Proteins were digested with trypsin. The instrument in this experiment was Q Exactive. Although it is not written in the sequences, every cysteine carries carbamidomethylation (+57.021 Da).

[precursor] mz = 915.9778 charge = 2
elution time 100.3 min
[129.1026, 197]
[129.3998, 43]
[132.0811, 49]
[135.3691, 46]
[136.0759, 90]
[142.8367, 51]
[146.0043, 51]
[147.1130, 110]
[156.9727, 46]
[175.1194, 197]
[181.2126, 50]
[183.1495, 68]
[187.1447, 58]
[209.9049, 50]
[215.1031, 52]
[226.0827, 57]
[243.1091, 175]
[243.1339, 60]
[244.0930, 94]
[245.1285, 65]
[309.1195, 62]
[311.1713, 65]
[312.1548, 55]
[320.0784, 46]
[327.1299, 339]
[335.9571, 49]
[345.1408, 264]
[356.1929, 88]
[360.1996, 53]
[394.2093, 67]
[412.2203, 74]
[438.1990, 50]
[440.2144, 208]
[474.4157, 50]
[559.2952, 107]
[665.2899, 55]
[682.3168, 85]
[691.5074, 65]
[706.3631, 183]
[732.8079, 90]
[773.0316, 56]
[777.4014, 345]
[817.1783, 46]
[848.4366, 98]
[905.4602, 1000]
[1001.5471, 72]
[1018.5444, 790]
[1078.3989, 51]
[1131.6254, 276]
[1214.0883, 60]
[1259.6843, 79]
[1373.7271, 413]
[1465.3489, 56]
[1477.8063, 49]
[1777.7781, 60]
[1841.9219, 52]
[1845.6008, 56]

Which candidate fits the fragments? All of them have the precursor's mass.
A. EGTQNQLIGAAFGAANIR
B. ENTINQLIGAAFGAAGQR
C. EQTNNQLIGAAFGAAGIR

B - ENTINQLIGAAFGAAGQR.

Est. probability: 99%
Ion assignments: 905.4602: y10 | 1018.5444: y11 | 1373.7271: y14 | 777.4014: y8 | 327.1299: b3-H2O | 1131.6254: y12 | 345.1408: b3 | 440.2144: b4-H2O | 175.1194: y1 | 706.3631: y7 | 243.1091: internal-NQ | 559.2952: y6 | 848.4366: y9 | 244.0930: b2 | 356.1929: internal-INQ | 682.3168: b6-H2O | 1259.6843: y13 | 226.0827: b2-H2O | 360.1996: y3